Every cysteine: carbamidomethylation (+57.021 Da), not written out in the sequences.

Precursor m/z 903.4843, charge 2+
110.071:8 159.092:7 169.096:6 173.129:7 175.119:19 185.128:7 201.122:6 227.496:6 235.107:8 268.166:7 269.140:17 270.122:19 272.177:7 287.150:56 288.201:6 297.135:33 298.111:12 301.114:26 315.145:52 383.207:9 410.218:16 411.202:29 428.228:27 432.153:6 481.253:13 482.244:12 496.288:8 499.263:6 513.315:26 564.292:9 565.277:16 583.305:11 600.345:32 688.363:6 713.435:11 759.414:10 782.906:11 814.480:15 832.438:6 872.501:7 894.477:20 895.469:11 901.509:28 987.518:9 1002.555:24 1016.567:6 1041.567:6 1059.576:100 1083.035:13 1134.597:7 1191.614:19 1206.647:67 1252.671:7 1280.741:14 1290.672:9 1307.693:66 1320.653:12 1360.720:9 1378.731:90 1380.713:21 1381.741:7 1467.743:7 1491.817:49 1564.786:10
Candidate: QWIATFGTSTISPQLR 99%
Monoisotopic mass: 1804.9472 Da
Precursor mass error: +3.8 ppm
Explained intensity: 71%
Bonds covered: 13 of 15
Protein: Transmembrane serine protease 11D (TMPRSS11D, F1N205)
Observed mass: 1804.954 Da
Stretches of unproven order: Q1-W2, P13-Q14
Assignments: imm W (159.092), IS-CO internal (173.129), y1 (175.119), IS internal (201.122), a2 (287.150), y2 (288.201), b2-H2O (297.135), b2 (315.145), b3-H2O (410.218), b3-NH3 (411.202), b3 (428.228), b4-H2O (481.253), b4-NH3 (482.244), y4-NH3 (496.288), b4 (499.263), y4 (513.315), y5 (600.345), y6 (713.435), y7 (814.480), prec-H2O^2 (894.477), y8 (901.509), y9 (1002.555), y10-H2O (1041.567), y10 (1059.576), y11 (1206.647), y12-NH3 (1290.672), y12 (1307.693), y13-H2O (1360.720), y13 (1378.731), y14 (1491.817)
Probably mixed in: LATSLEGFDIASVAQQR (2+, m/z 903.48): b2 (185.128), y7 (759.414), y9 (987.518), y11 (1191.614), y12 (1320.653)

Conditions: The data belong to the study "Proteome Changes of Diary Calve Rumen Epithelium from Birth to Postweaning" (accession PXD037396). Source organism: Bos taurus. For digestion, trypsin was used. Spectra were recorded on Q Exactive HF using HCD fragmentation.